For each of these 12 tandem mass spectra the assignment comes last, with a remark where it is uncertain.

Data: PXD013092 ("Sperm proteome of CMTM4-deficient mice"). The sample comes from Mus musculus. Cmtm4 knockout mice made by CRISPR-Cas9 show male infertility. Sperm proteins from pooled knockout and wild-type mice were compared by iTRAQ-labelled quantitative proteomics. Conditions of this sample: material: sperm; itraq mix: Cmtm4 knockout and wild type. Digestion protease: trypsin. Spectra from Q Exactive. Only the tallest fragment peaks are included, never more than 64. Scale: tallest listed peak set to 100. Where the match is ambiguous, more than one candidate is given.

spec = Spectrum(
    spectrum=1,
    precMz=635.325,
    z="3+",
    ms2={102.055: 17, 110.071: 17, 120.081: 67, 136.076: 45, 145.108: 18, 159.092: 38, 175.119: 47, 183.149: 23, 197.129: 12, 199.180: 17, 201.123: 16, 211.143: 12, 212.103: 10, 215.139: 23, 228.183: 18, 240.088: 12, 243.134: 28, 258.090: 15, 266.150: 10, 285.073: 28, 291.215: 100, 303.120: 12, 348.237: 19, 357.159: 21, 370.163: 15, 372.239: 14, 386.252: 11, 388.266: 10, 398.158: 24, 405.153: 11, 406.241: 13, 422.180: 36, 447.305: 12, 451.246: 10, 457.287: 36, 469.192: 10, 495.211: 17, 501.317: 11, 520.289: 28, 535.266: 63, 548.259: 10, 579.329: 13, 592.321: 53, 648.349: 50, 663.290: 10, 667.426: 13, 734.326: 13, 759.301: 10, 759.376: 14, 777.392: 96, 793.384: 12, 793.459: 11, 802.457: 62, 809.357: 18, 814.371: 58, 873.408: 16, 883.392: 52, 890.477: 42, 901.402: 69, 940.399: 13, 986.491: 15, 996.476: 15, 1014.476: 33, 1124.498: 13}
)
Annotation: y(1) = 175.12 | y(3) = 422.18 | y(4) = 535.27 | y(5) = 648.35 | y(6) = 777.39 | y(7) = 890.48 | b(3) = 372.24 | b(7) = 814.37 | b(8) = 901.40 | y(3)-NH3 = 405.15 | y(6)-H2O = 759.38 | b(8)-H2O = 883.39 | b(9)-H2O = 996.48 | a(8) = 873.41 | E immonium = 102.06 | whole tag = 145.11
Candidate: [iTRAQ4plex]-GLGT[Dehydrated]DEDSLIEIIC[Carbamidomethyl]SR
ID confidence: 30%
Other contenders: [iTRAQ4plex]-GLGTD[Dehydrated]EDSLIEIIC[Carbamidomethyl]SR, 25%; [iTRAQ4plex]-GLGTDED[Dehydrated]SLIEIIC[Carbamidomethyl]SR, 25%; [iTRAQ4plex]-GLGTDE[Dehydrated]DSLIEIIC[Carbamidomethyl]SR, 10%

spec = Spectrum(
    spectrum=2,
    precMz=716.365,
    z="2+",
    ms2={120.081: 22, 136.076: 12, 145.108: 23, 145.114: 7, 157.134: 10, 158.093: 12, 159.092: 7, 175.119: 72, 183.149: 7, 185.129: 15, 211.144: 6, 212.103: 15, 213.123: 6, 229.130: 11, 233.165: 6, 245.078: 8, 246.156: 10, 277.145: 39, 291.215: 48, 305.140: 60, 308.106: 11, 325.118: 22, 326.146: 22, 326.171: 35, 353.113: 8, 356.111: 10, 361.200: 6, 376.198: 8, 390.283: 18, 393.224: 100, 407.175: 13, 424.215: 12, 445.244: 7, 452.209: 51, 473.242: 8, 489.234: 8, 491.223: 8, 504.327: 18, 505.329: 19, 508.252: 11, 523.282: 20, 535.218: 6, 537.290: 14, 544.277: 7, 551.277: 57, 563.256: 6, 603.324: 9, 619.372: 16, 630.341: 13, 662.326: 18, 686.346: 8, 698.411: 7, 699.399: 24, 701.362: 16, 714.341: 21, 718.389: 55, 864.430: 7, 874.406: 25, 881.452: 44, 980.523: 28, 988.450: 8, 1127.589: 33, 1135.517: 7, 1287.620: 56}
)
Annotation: y(1) = 175.12 | y(2) = 246.16 | y(3) = 393.22 | y(4) = 508.25 | y(6) = 718.39 | y(7) = 881.45 | y(8) = 980.52 | y(9) = 1127.59 | b(1) = 305.14 | b(2) = 452.21 | b(3) = 551.28 | b(4) = 714.34 | y(1)-NH3 = 158.09 | y(2)-NH3 = 229.13 | y(3)-NH3 = 376.20 | y(4)-NH3 = 491.22 | y(5)-H2O = 603.32 | y(6)-NH3 = 701.36 | y(7)-NH3 = 864.43 | a(1) = 277.15 | a(2) = 424.22 | a(3) = 523.28 | a(4) = 686.35 | PL-CO internal = 183.15 | PL internal = 211.14 | PLD internal = 326.17 | PLDF internal = 473.24 | YPLD internal = 489.23 | PLDFA internal = 544.28 | F immonium = 120.08 | Y immonium = 136.08 | whole tag = 145.11
Candidate: [iTRAQ4plex]-C[Carbamidomethyl]FVYPLDFAR
ID confidence: 99%
Formula: C65[13C]3H98N15[15N]O16S

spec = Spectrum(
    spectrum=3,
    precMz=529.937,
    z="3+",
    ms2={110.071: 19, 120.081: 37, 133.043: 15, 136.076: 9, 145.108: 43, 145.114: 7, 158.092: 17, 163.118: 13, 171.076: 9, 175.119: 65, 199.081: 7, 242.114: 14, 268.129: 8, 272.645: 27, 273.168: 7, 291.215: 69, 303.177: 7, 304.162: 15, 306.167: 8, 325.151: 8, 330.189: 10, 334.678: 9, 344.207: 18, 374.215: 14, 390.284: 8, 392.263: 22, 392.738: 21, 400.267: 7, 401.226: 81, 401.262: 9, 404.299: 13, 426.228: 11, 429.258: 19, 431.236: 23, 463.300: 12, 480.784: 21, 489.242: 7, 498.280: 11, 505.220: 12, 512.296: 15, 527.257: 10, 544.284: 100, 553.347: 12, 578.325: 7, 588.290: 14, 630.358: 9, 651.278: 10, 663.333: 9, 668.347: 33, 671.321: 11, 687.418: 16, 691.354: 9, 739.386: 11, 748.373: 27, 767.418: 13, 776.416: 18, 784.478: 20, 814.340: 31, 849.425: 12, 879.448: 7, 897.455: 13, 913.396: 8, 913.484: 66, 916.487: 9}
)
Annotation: y(1) = 175.12 | y(3) = 303.18 | y(4) = 374.22 | y(5) = 431.24 | y(6) = 544.28 | y(6) 2+ = 272.65 | y(7) = 691.35 | y(8) = 748.37 | y(9) = 849.43 | y(11) 2+ = 489.24 | b(2) = 273.17 | b(3) = 344.21 | b(4) = 401.23 | b(5) = 498.28 | b(7) = 668.35 | b(8) = 739.39 | b(10) = 897.46 | y(1)-NH3 = 158.09 | y(6)-NH3 = 527.26 | b(10)-H2O = 879.45 | P[Oxidation]G internal = 171.08 | P[Oxidation]GA internal = 242.11 | GPP[Oxidation] internal = 268.13 | GPP[Oxidation]G internal = 325.15 | F immonium = 120.08 | whole tag = 145.11
Candidate: [iTRAQ4plex]-GAAGPP[Oxidation]GATGFP[Oxidation]GAAGR
ID confidence: 90%
Formula: C65[13C]3H106N21[15N]O22

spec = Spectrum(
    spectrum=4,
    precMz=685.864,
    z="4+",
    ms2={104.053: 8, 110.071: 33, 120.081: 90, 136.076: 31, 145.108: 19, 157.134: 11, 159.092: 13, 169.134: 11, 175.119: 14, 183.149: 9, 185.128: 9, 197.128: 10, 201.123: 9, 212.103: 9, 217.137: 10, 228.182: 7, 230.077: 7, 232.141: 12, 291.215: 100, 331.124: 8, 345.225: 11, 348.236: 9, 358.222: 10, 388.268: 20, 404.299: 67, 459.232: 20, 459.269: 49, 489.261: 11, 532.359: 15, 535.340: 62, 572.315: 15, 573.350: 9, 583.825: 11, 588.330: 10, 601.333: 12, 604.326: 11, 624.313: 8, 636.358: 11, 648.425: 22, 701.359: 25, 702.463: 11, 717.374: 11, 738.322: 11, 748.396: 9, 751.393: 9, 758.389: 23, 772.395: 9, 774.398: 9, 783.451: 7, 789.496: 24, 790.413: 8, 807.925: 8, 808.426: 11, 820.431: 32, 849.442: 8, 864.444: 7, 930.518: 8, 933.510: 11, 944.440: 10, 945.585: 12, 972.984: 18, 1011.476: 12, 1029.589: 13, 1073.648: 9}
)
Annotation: y(1) = 291.22 | y(2) = 404.30 | y(3) = 535.34 | y(4) = 648.43 | b(1) = 232.14 | b(2) = 345.23 | b(3) = 459.27 | b(7) = 783.45 | b(8) = 930.52 | b(9) = 1029.59 | b(10) 2+ = 583.83 | b(13) 2+ = 758.39 | b(14) 2+ = 807.93 | b(17) 2+ = 972.98 | y(9)-NH3 2+ = 604.33 | b(15)-H2O 2+ = 849.44 | VT internal = 201.12 | NP internal = 212.10 | ND internal = 230.08 | TND internal = 331.12 | M immonium = 104.05 | H immonium = 110.07 | F immonium = 120.08 | Y immonium = 136.08 | whole tag = 145.11 | b(14) 2+ iso1 = 808.43
Candidate: [iTRAQ4plex]-SINPLGGFVHYGEVTNDFIMLK[iTRAQ4plex] at M+1
ID confidence: 95%
Formula: C121[13C]6H195N29[15N]2O34S

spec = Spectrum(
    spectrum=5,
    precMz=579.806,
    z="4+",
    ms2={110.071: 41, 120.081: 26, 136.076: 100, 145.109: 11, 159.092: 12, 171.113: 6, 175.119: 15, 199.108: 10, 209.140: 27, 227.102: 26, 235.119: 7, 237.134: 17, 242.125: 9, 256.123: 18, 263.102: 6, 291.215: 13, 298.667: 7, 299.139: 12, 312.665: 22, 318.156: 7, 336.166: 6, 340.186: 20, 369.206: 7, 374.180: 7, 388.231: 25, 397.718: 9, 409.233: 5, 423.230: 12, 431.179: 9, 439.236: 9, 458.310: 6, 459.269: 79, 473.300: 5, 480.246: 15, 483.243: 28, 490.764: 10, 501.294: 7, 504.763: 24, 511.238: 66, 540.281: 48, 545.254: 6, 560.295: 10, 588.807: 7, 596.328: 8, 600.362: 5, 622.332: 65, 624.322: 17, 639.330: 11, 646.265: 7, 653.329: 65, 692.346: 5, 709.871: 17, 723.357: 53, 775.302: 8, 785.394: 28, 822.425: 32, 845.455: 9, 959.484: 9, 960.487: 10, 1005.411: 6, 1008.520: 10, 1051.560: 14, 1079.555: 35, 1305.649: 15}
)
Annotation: y(1) = 291.22 | y(2) = 388.23 | y(3) = 459.27 | y(4) = 622.33 | y(5) = 785.39 | b(5) = 845.46 | b(5) 2+ = 423.23 | b(6) = 1008.52 | b(6) 2+ = 504.76 | b(7) = 1079.56 | b(7) 2+ = 540.28 | b(8) 2+ = 588.81 | b(9) = 1305.65 | b(9) 2+ = 653.33 | b(10) 2+ = 709.87 | a(7) = 1051.56 | PE-CO internal = 199.11 | PE internal = 227.10 | HP internal = 235.12 | PEL internal = 340.19 | HPYF internal = 545.25 | H immonium = 110.07 | F immonium = 120.08 | Y immonium = 136.08 | whole tag = 145.11
Candidate: [iTRAQ4plex]-RHPYFYAPELLYYAN[Ammonia-loss]K[iTRAQ4plex]
ID confidence: 75%

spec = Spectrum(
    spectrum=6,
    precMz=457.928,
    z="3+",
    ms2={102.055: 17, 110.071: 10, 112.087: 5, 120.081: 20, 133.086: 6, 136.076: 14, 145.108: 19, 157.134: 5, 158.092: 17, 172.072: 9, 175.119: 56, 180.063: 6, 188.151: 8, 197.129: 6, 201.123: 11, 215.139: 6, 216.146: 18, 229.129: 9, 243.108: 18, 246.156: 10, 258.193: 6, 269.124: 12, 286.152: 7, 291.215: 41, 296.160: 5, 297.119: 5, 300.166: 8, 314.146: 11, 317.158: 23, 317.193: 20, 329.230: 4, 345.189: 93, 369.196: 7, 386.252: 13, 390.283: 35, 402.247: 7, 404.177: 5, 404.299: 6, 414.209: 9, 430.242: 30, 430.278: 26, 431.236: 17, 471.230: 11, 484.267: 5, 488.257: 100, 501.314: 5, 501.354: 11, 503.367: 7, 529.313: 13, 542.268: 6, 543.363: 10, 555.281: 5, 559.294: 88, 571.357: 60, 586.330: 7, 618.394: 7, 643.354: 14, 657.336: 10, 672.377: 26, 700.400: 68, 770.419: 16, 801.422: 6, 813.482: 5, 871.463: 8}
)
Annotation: y(1) = 175.12 | y(2) = 246.16 | y(3) = 317.19 | y(4) = 431.24 | y(5) = 488.26 | y(6) = 559.29 | y(7) = 672.38 | y(8) = 801.42 | b(1) = 216.15 | b(2) = 345.19 | b(4) = 571.36 | b(5) = 700.40 | b(6) = 813.48 | y(1)-NH3 = 158.09 | y(2)-NH3 = 229.13 | y(3)-NH3 = 300.17 | y(4)-NH3 = 414.21 | y(5)-NH3 = 471.23 | y(6)-NH3 = 542.27 | a(1) = 188.15 | a(3) = 430.28 | a(4) = 543.36 | GN internal = 172.07 | AGN internal = 243.11 | AGNA internal = 314.15 | E immonium = 102.06 | R-NH3 immonium = 112.09 | whole tag = 145.11
Candidate: [iTRAQ4plex]-AEILELAGNAAR
ID confidence: 99%
Formula: C56[13C]3H102N17[15N]O19

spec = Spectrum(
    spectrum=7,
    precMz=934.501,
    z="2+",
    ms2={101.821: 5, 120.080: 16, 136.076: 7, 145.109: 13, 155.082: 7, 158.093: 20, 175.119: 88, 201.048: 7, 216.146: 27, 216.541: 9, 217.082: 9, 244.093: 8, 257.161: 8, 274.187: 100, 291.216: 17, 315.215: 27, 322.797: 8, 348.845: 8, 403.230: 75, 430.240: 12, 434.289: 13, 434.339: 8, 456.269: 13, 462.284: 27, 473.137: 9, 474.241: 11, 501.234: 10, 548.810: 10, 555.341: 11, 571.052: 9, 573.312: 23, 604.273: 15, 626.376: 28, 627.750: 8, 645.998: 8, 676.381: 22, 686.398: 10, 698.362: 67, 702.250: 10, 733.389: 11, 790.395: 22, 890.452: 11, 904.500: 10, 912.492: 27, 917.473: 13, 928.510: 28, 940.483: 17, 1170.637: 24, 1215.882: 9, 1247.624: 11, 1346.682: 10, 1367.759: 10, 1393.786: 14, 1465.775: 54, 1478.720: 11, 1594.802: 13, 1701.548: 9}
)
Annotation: y(1) = 175.12 | y(2) = 274.19 | y(3) = 403.23 | y(8) = 928.51 | y(10) = 1170.64 | b(1) = 216.15 | b(2) = 315.22 | b(3) = 462.28 | b(5) = 698.36 | b(7) = 940.48 | b(12) = 1465.78 | b(13) = 1594.80 | y(1)-NH3 = 158.09 | y(2)-NH3 = 257.16 | y(4)-NH3 = 501.23 | a(3) = 434.29 | a(7) = 912.49 | F immonium = 120.08 | whole tag = 145.11
Candidate: [iTRAQ4plex]-AVFVDLEPTVIDEVR, carrying a sodium ion in place of a proton (+21.982 Da) at an undetermined site
ID confidence: 90%

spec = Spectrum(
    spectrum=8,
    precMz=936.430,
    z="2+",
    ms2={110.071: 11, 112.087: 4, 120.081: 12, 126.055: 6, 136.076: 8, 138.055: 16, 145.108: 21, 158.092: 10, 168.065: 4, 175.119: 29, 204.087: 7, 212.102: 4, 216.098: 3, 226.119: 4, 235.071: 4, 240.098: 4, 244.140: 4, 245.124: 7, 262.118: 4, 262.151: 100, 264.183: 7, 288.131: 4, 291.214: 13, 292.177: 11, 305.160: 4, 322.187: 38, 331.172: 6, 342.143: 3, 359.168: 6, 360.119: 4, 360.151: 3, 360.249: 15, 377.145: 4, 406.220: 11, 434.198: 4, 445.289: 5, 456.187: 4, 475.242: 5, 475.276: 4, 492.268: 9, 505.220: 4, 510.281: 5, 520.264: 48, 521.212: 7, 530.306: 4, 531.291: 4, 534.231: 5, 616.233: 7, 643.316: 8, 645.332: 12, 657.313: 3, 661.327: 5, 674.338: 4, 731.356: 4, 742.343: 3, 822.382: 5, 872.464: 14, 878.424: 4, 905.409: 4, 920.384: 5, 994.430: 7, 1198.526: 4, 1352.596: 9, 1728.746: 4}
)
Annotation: y(1) = 175.12 | y(2) = 262.15 | y(4) = 434.20 | y(10) = 994.43 | y(12) = 1198.53 | y(14) = 1352.60 | b(1) = 292.18 | b(3) = 406.22 | b(4) = 520.26 | b(6) = 674.34 | b(7) = 731.36 | b(8) = 878.42 | y(1)-NH3 = 158.09 | y(2)-H2O = 244.14 | y(2)-NH3 = 245.12 | y(3)-H2O = 359.17 | y(3)-NH3 = 360.15 | y(9)-NH3 = 920.38 | b(6)-NH3 = 657.31 | a(1) = 264.18 | a(4) = 492.27 | NP internal = 212.10 | GGF internal = 262.12 | GFGN[Deamidated] internal = 377.15 | R-NH3 immonium = 112.09 | F immonium = 120.08 | whole tag = 145.11
Candidate: [iTRAQ4plex]-FGGNPGGFGNQGGFGN[Deamidated]SR
ID confidence: 99%
Formula: C78[13C]3H114N25[15N]O26

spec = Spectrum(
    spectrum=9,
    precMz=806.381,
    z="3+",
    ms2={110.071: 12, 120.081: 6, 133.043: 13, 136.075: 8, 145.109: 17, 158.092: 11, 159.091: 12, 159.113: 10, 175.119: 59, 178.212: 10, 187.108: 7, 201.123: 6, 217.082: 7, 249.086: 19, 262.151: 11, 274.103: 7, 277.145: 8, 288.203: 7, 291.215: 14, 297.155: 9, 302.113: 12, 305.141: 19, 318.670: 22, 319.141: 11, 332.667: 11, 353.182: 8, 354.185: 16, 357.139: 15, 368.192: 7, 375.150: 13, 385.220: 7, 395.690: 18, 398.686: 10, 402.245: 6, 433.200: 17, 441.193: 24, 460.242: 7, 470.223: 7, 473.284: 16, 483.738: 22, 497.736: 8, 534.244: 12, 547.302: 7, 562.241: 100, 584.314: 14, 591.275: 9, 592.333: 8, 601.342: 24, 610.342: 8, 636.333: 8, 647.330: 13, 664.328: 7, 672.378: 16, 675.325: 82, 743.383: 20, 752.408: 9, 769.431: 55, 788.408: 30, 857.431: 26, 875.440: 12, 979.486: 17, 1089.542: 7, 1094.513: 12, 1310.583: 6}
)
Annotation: y(1) = 175.12 | y(2) = 288.20 | y(3) = 402.25 | y(4) = 473.28 | y(5) = 601.34 | y(6) = 672.38 | y(7) = 769.43 | y(7) 2+ = 385.22 | b(1) = 305.14 | b(2) = 433.20 | b(3) = 562.24 | b(4) = 675.33 | b(5) = 788.41 | b(6) = 875.44 | b(8) = 1089.54 | y(1)-NH3 = 158.09 | y(5)-NH3 = 584.31 | y(7)-NH3 = 752.41 | y(12)-H2O = 1310.58 | b(6)-H2O = 857.43 | a(1) = 277.15 | a(3) = 534.24 | a(4) = 647.33 | SV-CO internal = 159.11 | SV internal = 187.11 | LS internal = 201.12 | PAQ internal = 297.16 | PAQA internal = 368.19 | C(cam) immonium = 133.04 | whole tag = 145.11
Candidate: [iTRAQ4plex]-C[Carbamidomethyl]QEILSVDC[Carbamidomethyl]STN[Ammonia-loss]NPAQANLR
ID confidence: 35%
Other contenders: [iTRAQ4plex]-C[Carbamidomethyl]QEILSVDC[Carbamidomethyl]STNN[Ammonia-loss]PAQANLR, 35%

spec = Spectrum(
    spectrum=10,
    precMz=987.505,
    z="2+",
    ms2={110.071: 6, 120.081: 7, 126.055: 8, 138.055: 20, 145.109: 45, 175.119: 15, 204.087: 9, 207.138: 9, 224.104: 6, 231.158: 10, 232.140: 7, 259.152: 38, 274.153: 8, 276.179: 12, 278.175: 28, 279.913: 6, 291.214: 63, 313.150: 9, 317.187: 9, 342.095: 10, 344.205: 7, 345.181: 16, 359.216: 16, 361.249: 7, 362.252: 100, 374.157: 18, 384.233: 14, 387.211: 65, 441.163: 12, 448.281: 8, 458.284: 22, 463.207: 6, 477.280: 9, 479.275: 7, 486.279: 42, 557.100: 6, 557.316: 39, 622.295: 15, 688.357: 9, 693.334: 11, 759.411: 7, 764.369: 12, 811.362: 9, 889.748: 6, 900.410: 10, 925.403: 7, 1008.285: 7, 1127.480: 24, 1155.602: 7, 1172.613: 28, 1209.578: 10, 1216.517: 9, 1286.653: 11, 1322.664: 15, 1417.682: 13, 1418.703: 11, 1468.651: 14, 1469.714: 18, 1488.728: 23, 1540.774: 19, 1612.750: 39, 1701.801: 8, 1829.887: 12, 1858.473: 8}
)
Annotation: y(1) = 291.21 | y(2) = 362.25 | y(5) = 759.41 | y(9) = 1172.61 | y(10) = 1286.65 | y(11) = 1417.68 | y(12) = 1488.73 | b(1) = 259.15 | b(2) = 387.21 | b(3) = 486.28 | b(4) = 557.32 | b(5) = 688.36 | b(13) = 1612.75 | a(1) = 231.16 | a(2) = 359.22 | a(3) = 458.28 | NPT internal = 313.15 | F immonium = 120.08 | whole tag = 145.11
Candidate: [iTRAQ4plex]-NQVAMNPTNTIFDAK[iTRAQ4plex] and a sodium ion in place of a proton (+21.982 Da), position not fixed by the fragments
ID confidence: 90%

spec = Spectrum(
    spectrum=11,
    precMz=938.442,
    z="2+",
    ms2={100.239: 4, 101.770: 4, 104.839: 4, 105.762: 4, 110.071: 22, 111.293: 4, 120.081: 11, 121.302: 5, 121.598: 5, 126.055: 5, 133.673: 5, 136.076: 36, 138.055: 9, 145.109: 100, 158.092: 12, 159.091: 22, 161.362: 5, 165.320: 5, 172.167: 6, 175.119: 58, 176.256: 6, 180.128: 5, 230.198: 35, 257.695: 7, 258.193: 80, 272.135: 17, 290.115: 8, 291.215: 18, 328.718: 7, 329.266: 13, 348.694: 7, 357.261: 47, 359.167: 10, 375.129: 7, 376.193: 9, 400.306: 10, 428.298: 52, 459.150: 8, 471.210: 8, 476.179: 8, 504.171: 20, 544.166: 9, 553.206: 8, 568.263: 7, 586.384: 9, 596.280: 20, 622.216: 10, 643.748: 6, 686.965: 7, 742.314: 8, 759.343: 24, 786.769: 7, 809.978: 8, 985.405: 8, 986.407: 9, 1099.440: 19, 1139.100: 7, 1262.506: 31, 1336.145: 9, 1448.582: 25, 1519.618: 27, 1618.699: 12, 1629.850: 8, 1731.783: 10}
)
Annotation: y(1) = 175.12 | y(3) = 376.19 | y(5) = 596.28 | y(6) = 759.34 | y(9) = 1099.44 | y(10) = 1262.51 | y(11) = 1448.58 | y(12) = 1519.62 | y(13) = 1618.70 | b(1) = 258.19 | b(2) = 357.26 | b(3) = 428.30 | y(1)-NH3 = 158.09 | y(2)-NH3 = 272.14 | y(3)-NH3 = 359.17 | y(6)-NH3 = 742.31 | y(8)-NH3 = 985.41 | a(1) = 230.20 | a(2) = 329.27 | a(3) = 400.31 | YD[Dehydrated]N internal = 375.13 | YD[Dehydrated]NE internal = 504.17 | Y immonium = 136.08 | W immonium = 159.09 | whole tag = 145.11 | y(8)-NH3 iso1 = 986.41
Candidate: [iTRAQ4plex]-LVAWYD[Dehydrated]NEYGYSNR
ID confidence: 85%
Formula: C84[13C]3H118N21[15N]O25

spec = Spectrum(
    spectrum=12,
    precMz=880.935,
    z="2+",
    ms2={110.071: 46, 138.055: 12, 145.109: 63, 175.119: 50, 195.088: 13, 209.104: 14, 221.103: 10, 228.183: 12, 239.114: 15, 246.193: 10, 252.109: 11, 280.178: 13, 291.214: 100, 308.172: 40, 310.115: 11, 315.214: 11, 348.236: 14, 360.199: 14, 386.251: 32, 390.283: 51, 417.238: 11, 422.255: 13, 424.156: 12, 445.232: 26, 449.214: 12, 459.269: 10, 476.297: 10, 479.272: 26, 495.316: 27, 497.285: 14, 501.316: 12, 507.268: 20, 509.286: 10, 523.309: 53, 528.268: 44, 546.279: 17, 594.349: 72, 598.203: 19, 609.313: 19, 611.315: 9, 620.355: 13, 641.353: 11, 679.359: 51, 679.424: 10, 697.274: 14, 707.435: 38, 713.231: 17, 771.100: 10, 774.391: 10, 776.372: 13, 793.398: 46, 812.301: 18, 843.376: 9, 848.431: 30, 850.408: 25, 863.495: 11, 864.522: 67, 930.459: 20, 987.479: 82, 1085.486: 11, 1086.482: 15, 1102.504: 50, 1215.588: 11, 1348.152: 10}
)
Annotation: y(1) = 291.21 | y(2) = 390.28 | y(4) = 679.36 | y(5) = 793.40 | y(6) = 930.46 | y(7) = 987.48 | y(8) = 1102.50 | y(9) = 1215.59 | b(1) = 308.17 | b(2) = 445.23 | b(3) = 546.28 | b(5) = 774.39 | y(3)-H2O = 501.32 | y(5)-NH3 = 776.37 | y(8)-NH3 = 1085.49 | b(3)-H2O = 528.27 | b(4)-H2O = 641.35 | a(1) = 280.18 | a(2) = 417.24 | GH internal = 195.09 | HT-H2O internal = 221.10 | HT internal = 239.11 | HN internal = 252.11 | N[Deamidated]GH internal = 310.12 | N[Deamidated]GHN internal = 424.16 | H immonium = 110.07 | whole tag = 145.11 | y(8)-NH3 iso1 = 1086.48
Candidate: [iTRAQ4plex]-YHTIN[Deamidated]GHNC[Carbamidomethyl]EVK[iTRAQ4plex]
ID confidence: 99%
Formula: C70[13C]6H117N21[15N]2O23S